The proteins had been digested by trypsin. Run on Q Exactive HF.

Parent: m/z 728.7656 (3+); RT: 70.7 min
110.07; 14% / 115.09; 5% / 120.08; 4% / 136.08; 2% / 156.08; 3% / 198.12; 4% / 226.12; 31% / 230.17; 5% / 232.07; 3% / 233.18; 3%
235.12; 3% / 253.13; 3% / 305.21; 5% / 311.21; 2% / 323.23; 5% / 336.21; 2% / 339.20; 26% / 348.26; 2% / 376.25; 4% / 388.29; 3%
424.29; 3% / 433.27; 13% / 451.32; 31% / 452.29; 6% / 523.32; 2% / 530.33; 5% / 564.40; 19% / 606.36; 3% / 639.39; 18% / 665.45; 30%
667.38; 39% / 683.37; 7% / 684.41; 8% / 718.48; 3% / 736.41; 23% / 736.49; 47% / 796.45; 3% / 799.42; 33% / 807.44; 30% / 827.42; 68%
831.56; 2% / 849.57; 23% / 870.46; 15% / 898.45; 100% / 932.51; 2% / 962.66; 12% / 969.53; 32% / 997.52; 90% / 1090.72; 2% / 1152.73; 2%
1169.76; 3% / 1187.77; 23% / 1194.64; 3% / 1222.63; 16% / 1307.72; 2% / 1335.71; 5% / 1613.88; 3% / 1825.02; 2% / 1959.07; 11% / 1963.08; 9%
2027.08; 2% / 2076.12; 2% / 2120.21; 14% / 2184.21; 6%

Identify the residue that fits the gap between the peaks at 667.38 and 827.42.
The distance between the peaks is 160.04, which fits the residue mass of cysteine (C) with carbamidomethylation, 160.03.

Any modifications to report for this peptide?
Yes. To be listed: a TMTpro tag on the N-terminus, carbamidomethylation on C5 and a TMTpro tag on K15.

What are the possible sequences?
[TMTpro]-AGPHC[Carbamidomethyl]AVPQLIATLK[TMTpro]
Match confidence: 0.99

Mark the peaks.
451.32 → y1
564.40 → y2
665.45 → y3
736.49 → y4
849.57 → y5
962.66 → y6
1090.72 → y7
1187.77 → y8
376.25 → b1
433.27 → b2
530.33 → b3
667.38 → b4
827.42 → b5
898.45 → b6
997.52 → b7
1222.63 → b9
1335.71 → b10
718.48 → y4-H2O
831.56 → y5-H2O
1169.76 → y8-H2O
348.26 → a1
639.39 → a4
799.42 → a5
870.46 → a6
969.53 → a7
1194.64 → a9
1307.72 → a10
198.12 → int. PQ-CO
226.12 → int. PQ
232.07 → int. C[Carbamidomethyl]A
235.12 → int. PH
339.20 → int. PQL
452.29 → int. PQLI
523.32 → int. PQLIA
110.07 → H immonium
305.21 → intact tag

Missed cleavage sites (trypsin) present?
None were missed.

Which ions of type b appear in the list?
b1, b2, b3, b4, b5, b6, b7, b9 and b10.

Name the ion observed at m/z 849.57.
m/z 849.57, ion y5, the last 5 residues (IATLK), charge 1+.